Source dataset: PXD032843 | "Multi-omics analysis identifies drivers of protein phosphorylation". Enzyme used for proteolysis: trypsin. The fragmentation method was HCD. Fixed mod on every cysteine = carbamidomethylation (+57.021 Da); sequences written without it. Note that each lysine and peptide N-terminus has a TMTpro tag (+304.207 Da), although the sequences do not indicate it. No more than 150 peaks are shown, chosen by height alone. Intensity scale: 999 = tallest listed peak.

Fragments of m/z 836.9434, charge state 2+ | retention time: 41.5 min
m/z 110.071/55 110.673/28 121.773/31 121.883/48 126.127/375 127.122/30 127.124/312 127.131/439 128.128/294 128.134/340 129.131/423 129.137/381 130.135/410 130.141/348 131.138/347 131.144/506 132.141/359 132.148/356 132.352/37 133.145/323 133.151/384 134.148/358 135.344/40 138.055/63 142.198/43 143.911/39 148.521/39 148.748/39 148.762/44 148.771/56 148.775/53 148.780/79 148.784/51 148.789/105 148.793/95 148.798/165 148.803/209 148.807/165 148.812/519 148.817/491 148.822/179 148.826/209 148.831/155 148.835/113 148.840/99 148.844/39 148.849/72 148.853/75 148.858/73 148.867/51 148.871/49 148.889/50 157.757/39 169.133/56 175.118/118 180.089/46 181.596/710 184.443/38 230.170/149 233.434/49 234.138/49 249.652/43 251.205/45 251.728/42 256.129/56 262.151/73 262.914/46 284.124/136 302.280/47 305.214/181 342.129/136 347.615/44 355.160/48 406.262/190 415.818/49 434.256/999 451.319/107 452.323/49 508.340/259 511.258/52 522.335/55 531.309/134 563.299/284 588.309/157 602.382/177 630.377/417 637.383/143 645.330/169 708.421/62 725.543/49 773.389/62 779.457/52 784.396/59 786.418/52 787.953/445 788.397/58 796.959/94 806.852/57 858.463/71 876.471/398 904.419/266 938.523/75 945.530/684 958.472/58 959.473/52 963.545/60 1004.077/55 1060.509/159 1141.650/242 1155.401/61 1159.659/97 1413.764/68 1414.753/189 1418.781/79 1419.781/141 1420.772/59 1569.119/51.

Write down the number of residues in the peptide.
Number of residues: 10.

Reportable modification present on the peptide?
Yes, record phosphorylation on S5.

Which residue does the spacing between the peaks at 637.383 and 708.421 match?
Taking the difference yields 71.038, in agreement with alanine (A), residue mass 71.037.

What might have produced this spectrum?
EPVPS[Phospho]AAEGK (prob. 0.99)

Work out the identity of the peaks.
reporter (126.13), reporter (127.12), reporter (127.12), reporter (127.13), reporter (128.13), reporter (128.13), reporter (129.13), reporter (129.14), reporter (130.14), reporter (130.14), reporter (131.14), reporter (131.14), reporter (132.14), reporter (132.15), reporter (133.15), reporter (133.15), reporter (134.15), whole tag (305.21), a1 (406.26), b1 (434.26), y1 (451.32), y1 13C (452.32), y2 (508.34), b2 (531.31), a3 (602.38), b3 (630.38), y3 (637.38), y4 (708.42), y5 (779.46), prec-H3PO4^2 (787.95), b7-H3PO4 (938.52), y7-H3PO4 (945.53), y9-H3PO4 (1141.65)

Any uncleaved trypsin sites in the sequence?
Missed cleavages: none.

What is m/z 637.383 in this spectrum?
The annotation at m/z 637.383 is y3, which stands for the last 3 residues (EGK), charge 1+.